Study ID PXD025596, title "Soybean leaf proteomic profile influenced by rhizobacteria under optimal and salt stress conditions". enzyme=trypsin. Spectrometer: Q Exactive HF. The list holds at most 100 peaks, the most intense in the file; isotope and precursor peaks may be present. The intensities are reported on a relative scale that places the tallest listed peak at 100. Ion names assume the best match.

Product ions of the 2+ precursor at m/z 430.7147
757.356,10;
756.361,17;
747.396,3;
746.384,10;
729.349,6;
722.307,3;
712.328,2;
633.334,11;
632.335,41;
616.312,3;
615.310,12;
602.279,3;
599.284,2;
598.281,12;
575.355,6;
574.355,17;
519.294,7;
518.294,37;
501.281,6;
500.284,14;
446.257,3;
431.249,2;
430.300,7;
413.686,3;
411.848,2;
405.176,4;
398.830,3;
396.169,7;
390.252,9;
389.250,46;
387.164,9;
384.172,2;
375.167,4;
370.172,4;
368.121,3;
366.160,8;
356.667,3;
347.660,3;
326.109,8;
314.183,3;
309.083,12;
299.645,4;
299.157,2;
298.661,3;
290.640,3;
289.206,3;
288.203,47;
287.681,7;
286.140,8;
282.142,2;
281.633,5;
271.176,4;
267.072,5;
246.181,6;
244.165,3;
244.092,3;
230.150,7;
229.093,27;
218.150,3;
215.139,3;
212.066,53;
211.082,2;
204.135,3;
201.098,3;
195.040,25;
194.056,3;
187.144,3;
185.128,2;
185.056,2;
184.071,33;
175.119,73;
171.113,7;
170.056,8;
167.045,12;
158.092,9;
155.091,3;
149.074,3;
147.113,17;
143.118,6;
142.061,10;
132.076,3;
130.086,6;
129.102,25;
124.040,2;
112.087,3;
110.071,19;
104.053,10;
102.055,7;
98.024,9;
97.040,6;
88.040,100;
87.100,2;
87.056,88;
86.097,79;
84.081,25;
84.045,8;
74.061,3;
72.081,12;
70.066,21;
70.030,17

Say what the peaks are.
175.119 [y1 +R], 288.203 [y2 +L], 389.250 [y3 +T], 518.294 [y4 +E], 632.335 [y5 +N], 746.384 [y6 +N], 229.093 [b2 +NN], 158.092 [y1-NH3], 271.176 [y2-NH3], 500.284 [y4-H2O], 615.310 [y5-NH3], 729.349 [y6-NH3], 211.082 [b2-H2O], 212.066 [b2-NH3], 326.109 [b3-NH3], 87.056 [a1], 201.098 [a2], 187.144 [int(TL-CO)], 215.139 [int(TL)], 244.092 [int(NE)], 74.061 [Imm-T], 84.045 [Imm-E-H2O], 86.097 [Imm-L/I], 102.055 [Imm-E], 112.087 [Imm-R-NH3], 87.100 [Imm-L/I M+1], 289.206 [y2 M+1], 390.252 [y3 M+1], 519.294 [y4 M+1], 616.312 [y5-NH3 M+1], 633.334 [y5 M+1]

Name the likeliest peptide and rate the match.
- NNNETLR	confident, 99%